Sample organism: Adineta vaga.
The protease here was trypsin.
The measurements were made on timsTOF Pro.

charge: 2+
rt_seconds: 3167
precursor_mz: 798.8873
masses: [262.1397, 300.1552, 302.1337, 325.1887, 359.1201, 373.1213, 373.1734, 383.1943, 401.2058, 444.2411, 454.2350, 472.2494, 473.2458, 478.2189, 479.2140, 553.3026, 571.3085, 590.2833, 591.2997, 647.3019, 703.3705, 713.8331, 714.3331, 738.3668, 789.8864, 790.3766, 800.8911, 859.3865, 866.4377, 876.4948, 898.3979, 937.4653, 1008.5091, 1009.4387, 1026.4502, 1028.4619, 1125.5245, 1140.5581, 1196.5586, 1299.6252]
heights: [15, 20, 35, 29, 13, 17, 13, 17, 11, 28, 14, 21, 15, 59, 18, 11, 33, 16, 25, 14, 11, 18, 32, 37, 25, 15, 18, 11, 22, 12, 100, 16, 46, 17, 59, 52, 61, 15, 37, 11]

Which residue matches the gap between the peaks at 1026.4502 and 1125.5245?
Between the peaks lies a gap of 99.0743, matching valine (V), for which the residue mass is 99.0684.

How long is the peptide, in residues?
Peptide length = 14 residues.

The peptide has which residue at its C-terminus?
Lysine, written K.

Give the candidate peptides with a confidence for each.
VAETAVQC(+57.02)FITDDK [99%]

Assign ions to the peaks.
262.1397 -> y2 | 300.1552 -> b3 | 302.1337 -> int(AET) | 373.1734 -> int(AETA) | 383.1943 -> b4-H2O | 401.2058 -> b4 | 454.2350 -> b5-H2O | 478.2189 -> y4 | 553.3026 -> b6-H2O | 571.3085 -> b6 | 591.2997 -> y5 | 713.8331 -> y12++ | 738.3668 -> y6 | 789.8864 -> p-H2O++ | 790.3766 -> p-NH3++ | 859.3865 -> b8 | 898.3979 -> y7 | 1009.4387 -> y8-NH3 | 1026.4502 -> y8 | 1125.5245 -> y9 | 1196.5586 -> y10

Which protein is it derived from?
Eukaryotic peptide chain release factor subunit 1 (EDS130_LOCUS3269, A0A813QQ28, Adineta ricciae), residues 230 to 243; number of other genes with the same peptide: 14.

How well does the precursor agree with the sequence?
The expected m/z is 798.8823, making the error +6.2 ppm.

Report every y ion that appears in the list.
y2, y4, y5, y6, y7, y8, y9, y10 and y12.

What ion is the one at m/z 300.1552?
m/z 300.1552 is assigned as b3, that is, the first 3 residues (VAE), charge 1+.